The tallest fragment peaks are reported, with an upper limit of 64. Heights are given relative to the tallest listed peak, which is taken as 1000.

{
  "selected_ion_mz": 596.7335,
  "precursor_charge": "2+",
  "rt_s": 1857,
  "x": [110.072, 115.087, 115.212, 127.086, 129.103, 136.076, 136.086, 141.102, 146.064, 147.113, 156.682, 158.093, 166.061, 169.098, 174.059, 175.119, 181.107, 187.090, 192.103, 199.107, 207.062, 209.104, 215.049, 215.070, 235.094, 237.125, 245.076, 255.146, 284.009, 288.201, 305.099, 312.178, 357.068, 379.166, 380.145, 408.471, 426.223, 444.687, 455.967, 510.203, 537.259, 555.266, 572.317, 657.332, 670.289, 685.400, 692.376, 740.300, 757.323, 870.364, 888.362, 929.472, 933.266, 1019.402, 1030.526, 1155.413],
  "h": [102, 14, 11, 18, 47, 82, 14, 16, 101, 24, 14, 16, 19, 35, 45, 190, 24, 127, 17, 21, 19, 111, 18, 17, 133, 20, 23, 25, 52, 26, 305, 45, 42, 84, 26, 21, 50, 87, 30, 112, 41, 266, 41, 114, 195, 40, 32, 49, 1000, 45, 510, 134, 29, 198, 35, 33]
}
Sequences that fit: {"[+42.0106]-MMMSDENHR": "very high"}
Modified residues: acetylation on the N-terminus | Theoretical neutral mass: 1191.4471 Da | Error: +4.5 ppm | Cleavages seen: 8 of 8 | Source protein: DDB1- and CUL4-associated factor 15 (DCAF15, Q66K64) | Protein positions: 170-178 | Measured neutral mass: 1191.452 Da | Order not fixed by the main ion series: none
Assigned peaks: 175.119 (y1); 312.178 (y2); 426.223 (y3); 555.266 (y4); 670.289 (y5); 757.323 (y6); 379.166 (y6²⁺); 888.362 (y7); 444.687 (y7²⁺); 1019.402 (y8); 510.203 (y8²⁺); 174.059 (b1); 305.099 (b2); 158.093 (y1-NH3); 537.259 (y4-H2O); 740.300 (y6-NH3); 870.364 (y7-H2O); 146.064 (a1); 245.076 (internal DE); 110.072 (imm(H))

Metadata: The biological source of the sample is Homo sapiens. The technique used to fragment the peptides was HCD.